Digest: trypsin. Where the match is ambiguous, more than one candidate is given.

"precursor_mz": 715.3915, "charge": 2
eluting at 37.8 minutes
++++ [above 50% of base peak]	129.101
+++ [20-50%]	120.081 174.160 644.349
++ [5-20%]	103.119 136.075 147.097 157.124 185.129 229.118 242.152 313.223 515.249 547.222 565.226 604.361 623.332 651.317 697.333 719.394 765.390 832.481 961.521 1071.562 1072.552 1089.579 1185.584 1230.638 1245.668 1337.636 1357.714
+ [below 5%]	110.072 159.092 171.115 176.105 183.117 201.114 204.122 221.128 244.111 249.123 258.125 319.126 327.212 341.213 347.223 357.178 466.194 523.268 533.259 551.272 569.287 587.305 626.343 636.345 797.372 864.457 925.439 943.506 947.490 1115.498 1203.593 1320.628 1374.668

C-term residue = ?
Residue: lysine (K).

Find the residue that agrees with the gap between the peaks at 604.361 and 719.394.
The separation is 115.033, consistent with aspartate (D) at residue mass 115.027.

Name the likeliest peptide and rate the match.
LAGVQEIDGSLTVK
P(correct): 0.90

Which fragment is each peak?
y1-H2O (129.10) | b2 (185.13) | b3 (242.15) | a4 (313.22) | b4 (341.21) | y3 (347.22) | internal VQE (357.18) | y6 (604.36) | y12++ (623.33) | y7 (719.39) | y8 (832.48) | y9-H2O (943.51) | y9 (961.52) | y10-H2O (1071.56) | y10-NH3 (1072.55) | y10 (1089.58) | y12 (1245.67)

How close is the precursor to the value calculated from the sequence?
The theoretical m/z is 715.3985, which gives an error of -9.8 ppm.